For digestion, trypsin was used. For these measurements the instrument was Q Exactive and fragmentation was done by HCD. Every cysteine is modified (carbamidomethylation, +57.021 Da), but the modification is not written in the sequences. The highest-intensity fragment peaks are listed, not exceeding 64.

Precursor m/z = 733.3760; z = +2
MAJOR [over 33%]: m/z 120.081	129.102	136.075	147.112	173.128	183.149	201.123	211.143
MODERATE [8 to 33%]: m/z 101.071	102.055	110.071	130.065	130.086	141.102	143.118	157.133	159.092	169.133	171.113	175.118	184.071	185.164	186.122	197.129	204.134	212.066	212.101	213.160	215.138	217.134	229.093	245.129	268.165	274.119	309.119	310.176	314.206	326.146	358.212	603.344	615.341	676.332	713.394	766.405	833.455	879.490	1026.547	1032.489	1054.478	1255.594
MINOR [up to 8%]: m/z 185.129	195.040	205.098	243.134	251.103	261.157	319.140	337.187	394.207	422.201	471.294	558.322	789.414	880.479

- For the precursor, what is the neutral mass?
  Mass (neutral) 1464.737 Da, computed as (m/z − 1.00728) × 2.

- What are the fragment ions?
  183.149: a2
120.081: imm. F
129.102: y1-H2O
211.143: b2
147.112: y1
204.134: y2
676.332: y14-NH3 2+
130.086: y1-NH3
615.341: y7
186.122: y2-H2O
833.455: y9
268.165: b3
337.187: b4-H2O
558.322: y6

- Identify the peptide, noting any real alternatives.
  PIGSFMFAGPTGVGK (confidence 99%)

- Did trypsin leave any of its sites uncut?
  Count: 0.